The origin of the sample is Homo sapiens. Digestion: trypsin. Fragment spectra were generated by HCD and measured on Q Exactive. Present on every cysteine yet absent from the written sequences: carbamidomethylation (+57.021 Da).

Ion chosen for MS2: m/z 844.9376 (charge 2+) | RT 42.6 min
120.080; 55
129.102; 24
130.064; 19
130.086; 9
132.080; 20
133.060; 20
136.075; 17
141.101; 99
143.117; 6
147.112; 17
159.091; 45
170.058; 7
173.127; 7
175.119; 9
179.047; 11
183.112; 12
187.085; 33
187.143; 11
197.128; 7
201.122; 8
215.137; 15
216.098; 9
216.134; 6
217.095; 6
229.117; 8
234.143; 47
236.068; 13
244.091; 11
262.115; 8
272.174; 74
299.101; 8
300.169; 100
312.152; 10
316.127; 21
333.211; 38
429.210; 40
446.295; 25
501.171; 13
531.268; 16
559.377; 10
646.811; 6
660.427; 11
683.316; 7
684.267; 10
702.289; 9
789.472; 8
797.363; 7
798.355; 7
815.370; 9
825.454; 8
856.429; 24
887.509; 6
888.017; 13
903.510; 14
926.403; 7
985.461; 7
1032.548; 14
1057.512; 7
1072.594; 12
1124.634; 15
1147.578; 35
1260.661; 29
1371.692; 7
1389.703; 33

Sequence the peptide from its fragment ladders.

A precursor at m/z 844.9376 with charge 2+ means a neutral mass of 1687.861 Da.

y series, reading in from the C-terminus, initial value water plus a proton (19.018):
y1 147.112: +128.094 = K
y2 234.143: +87.031 = S
y3 333.211: +99.068 = V
y4 446.295: +113.084 = L/I
y5 559.377: +113.082 = L/I
y6 660.427: +101.050 = T
y7 789.472: +129.045 = E
y8 903.510: +114.038 = N
y9 1032.548: +129.038 = E
y10 1147.578: +115.030 = D
y11 1260.661: +113.083 = L/I
y12 1389.703: +129.042 = E
Subtracting the last y ion from MH+: 299.16 = possibly L/I + W

The b ladder begins at 1.007 (a proton) and is read from the N-terminus:
b2 300.169: +299.162 = possibly L/I + W
b3 429.210: +129.041 = E

These singly charged ions give only part of the sequence: [299.162]ELDENETLLVSK. L = Leu or Ile.

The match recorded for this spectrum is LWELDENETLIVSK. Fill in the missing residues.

- LW: calculated 299.163, observed 299.162
The whole peptide comes to 1687.867 Da, against 1687.861 measured.

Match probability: 99%
Explained peaks:
| m/z | ion |
|---|---|
| 129.102 | y1-H2O |
| 130.086 | y1-NH3 |
| 147.112 | y1 |
| 159.091 | W immonium |
| 187.143 | int. TL-CO |
| 197.128 | int. TL-H2O |
| 201.122 | int. LD-CO |
| 215.137 | int. TL |
| 216.098 | int. EN-CO |
| 216.134 | y2-H2O |
| 229.117 | int. LD |
| 234.143 | y2 |
| 244.091 | int. EN |
| 272.174 | a2 |
| 300.169 | b2 |
| 316.127 | int. WE |
| 333.211 | y3 |
| 429.210 | b3 |
| 446.295 | y4 |
| 559.377 | y5 |
| 660.427 | y6 |
| 789.472 | y7 |
| 903.510 | y8 |
| 1032.548 | y9 |
| 1147.578 | y10 |
| 1260.661 | y11 |
| 1371.692 | y12-H2O |
| 1389.703 | y12 |